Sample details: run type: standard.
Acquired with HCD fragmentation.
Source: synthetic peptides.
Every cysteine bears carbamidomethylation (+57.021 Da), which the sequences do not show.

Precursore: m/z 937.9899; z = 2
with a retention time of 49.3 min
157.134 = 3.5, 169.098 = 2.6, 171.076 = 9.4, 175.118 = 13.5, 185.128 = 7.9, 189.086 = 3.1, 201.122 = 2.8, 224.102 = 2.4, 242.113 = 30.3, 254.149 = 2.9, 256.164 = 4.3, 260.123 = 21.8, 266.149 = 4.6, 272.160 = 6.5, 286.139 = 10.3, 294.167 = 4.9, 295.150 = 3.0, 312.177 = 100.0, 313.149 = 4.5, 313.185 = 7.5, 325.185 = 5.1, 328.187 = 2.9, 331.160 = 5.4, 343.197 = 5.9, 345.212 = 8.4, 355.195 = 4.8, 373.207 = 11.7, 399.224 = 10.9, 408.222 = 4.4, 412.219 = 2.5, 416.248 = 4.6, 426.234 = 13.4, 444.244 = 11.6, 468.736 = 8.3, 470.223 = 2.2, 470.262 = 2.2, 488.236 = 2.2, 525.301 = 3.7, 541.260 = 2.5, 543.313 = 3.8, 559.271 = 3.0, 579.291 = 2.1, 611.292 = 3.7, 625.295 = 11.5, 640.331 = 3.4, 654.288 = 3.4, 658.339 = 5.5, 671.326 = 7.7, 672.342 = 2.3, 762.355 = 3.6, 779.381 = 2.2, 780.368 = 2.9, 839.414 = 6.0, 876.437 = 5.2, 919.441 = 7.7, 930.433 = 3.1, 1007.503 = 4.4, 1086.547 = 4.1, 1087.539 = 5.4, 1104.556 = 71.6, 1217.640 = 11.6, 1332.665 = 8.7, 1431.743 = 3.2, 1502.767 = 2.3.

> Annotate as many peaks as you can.
175.118: y1+, 312.177: y2+, 671.326: y5+, 839.414: y7+, 1007.503: y9+, 1104.556: y10+, 1217.640: y11+, 1332.665: y12+, 1431.743: y13+, 1502.767: y14+, 189.086: b2+, 260.123: b3+, 373.207: b4+, 444.244: b5+, 543.313: b6+, 658.339: b7+, 294.167: y2-H2O+, 295.150: y2-NH3+, 919.441: y8-NH3+, 1086.547: y10-H2O+, 1087.539: y10-NH3+, 171.076: b2-H2O+, 242.113: b3-H2O+, 355.195: b4-H2O+, 426.234: b5-H2O+, 525.301: b6-H2O+, 640.331: b7-H2O+, 345.212: a4+, 416.248: a5+, 157.134: internal AL-CO, 169.098: internal PA, 185.128: internal AL, 254.149: internal SAL-H2O, 256.164: internal ALA, 266.149: internal PAP, 272.160: internal SAL, 286.139: internal AVD, 328.187: internal VDI, 343.197: internal SALA, 399.224: internal LAVD, 625.295: internal PPAPFD

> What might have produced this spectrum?
TSALAVDIPAPPAPFDHR
Match confidence: 0.99

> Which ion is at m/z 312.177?
m/z 312.177 is due to y2+, that is, the last 2 residues (HR), charge 1+.